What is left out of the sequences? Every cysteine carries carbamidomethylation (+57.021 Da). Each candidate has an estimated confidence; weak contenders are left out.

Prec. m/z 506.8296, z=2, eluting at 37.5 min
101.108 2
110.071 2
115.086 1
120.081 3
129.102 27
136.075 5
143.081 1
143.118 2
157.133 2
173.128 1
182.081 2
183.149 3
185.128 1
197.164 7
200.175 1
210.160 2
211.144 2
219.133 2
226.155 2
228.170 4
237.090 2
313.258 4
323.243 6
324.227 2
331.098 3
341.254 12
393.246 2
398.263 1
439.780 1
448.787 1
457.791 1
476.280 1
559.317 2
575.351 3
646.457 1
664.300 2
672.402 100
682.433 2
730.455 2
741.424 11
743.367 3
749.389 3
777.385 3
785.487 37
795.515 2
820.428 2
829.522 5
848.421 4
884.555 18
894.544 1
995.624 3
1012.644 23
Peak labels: 101.108 (a1), 200.175 (a2), 210.160 (b2-H2O), 211.144 (b2-NH3), 219.133 (y2), 228.170 (b2), 313.258 (a3), 323.243 (b3-H2O), 324.227 (b3-NH3), 341.254 (b3), 393.246 (y7++), 476.280 (y4), 575.351 (y5), 672.402 (y6), 785.487 (y7), 884.555 (y8), 1012.644 (precursor)
Peptide: KVIPVTRSL
Reliability: 99%
Mods: none | Error: +0.6 ppm | Intensity explained: 66% | Protein match: ATPase family AAA domain-containing protein 2 (ATAD2, Q6PL18) | Position in protein: 125-133 | Observed mass: 1011.645 Da | Stretches of unproven order: T6-R7, S8-L9

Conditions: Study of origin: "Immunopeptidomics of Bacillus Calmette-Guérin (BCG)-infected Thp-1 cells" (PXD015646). The experiment did not involve protease digestion of the sample. The experiment used Orbitrap Fusion Lumos as its mass spectrometer.